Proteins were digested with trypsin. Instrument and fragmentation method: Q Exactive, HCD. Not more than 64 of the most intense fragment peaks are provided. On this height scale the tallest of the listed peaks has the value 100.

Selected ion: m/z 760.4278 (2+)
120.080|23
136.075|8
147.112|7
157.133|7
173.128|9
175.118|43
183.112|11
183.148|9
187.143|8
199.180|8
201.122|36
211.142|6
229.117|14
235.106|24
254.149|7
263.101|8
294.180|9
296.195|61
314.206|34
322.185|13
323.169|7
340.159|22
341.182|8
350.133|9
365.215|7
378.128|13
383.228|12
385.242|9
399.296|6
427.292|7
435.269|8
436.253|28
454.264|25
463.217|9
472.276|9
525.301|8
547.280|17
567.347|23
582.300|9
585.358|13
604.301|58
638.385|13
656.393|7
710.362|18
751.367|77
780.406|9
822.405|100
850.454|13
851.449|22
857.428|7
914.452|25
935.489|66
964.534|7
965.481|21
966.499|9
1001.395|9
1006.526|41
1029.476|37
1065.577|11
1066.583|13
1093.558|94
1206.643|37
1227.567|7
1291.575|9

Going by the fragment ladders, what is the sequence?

The neutral mass is 1518.841 Da for the 2+ precursor at m/z 760.4278.

Series: y; read from: C-terminus; start: water plus a proton (19.018):
y1 175.118: +156.100 = R
y(n) 547.280: +372.162 = a gap consistent with W + W
y(n) 604.301: +57.021 = G
y(n) 751.367: +147.066 = F
y(n) 822.405: +71.038 = A
y(n) 935.489: +113.084 = L/I
y(n) 1006.526: +71.037 = A
y(n) 1093.558: +87.032 = S
y(n) 1206.643: +113.085 = L/I
Intact peptide (MH+) less the final y ion: 313.21 = an unresolved gap

From a start of one proton (1.007), the b ions read from the N-terminal end:
b2 201.122: +200.115 = a gap (could be L/I + S, or T + V, in either order)
b3 314.206: +113.084 = L/I
b4 427.292: +113.086 = L/I
b6 585.358: +158.066 = a gap (could be A + S, or G + T, in either order)

These singly charged ions give only part of the sequence: {200.115}LLSALAFG{372.162}R. L is written for L/I.

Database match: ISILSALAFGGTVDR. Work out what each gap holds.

200.115 = IS (calculated 200.116)
372.162 = GTVD (calculated 372.164)
Whole peptide: calculated 1518.841 Da, measured 1518.841.

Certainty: 99%
Assignments: imm(F) (120.080) | a2 (173.128) | y1 (175.118) | b2-H2O (183.112) | b2 (201.122) | b3-H2O (296.195) | b3 (314.206) | int(ILSA) (385.242) | a4 (399.296) | b4 (427.292) | y5 (547.280) | b6-H2O (567.347) | b6 (585.358) | y6 (604.301) | y7 (751.367) | y8 (822.405) | y9 (935.489) | y10 (1006.526) | y11 (1093.558) | y12 (1206.643)